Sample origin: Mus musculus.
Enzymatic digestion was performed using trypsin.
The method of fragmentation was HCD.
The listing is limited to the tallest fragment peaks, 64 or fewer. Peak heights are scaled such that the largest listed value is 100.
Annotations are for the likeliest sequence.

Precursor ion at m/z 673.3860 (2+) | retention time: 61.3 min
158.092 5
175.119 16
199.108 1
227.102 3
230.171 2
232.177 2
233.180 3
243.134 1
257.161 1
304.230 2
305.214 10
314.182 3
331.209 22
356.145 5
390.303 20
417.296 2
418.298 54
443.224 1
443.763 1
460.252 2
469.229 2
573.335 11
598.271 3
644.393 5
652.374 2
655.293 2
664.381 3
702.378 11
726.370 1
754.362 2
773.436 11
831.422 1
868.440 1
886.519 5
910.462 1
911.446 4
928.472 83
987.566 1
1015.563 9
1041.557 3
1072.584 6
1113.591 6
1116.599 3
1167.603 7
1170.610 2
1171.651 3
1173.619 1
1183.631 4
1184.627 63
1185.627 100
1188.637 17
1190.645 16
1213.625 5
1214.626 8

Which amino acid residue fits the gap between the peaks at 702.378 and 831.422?
The residue mass of glutamate (E) is 129.043, which matches the gap of 129.044.

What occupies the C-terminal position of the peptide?
Residue: arginine (R).

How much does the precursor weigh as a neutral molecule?
Mass (neutral) 1344.757 Da, computed as (m/z − 1.00728) × 2.

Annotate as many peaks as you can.
y1-NH3 (158.092), y1 (175.119), int(PE-CO) (199.108), int(PE) (227.102), int(EL) (243.134), y2-NH3 (257.161), cleaved tag (305.214), y3-NH3 (314.182), y3 (331.209), int(PEE) (356.145), a1 (390.303), b1 (418.298), y4-NH3 (443.224), y4 (460.252), int(PEEL) (469.229), y5 (573.335), int(PEELE) (598.271), b3 (644.393), int(PEELEG) (655.293), p-H2O^2 (664.381), y6 (702.378), b4 (773.436), y7 (831.422), b5 (886.519), y8-H2O (910.462), y8-NH3 (911.446), y8 (928.472), a6 (987.566), b6 (1015.563), b7 (1072.584), b8 (1171.651)

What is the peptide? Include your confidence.
(tmtpro)-IPEELEGVR, 0.99

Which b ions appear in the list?
b1, b3, b4, b5, b6, b7 and b8.

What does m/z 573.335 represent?
m/z: 573.335 | Ion: y5 | Description: the last 5 residues (LEGVR), charge 1+

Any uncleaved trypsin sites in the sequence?
It has none.

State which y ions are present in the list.
y1, y3, y4, y5, y6, y7 and y8.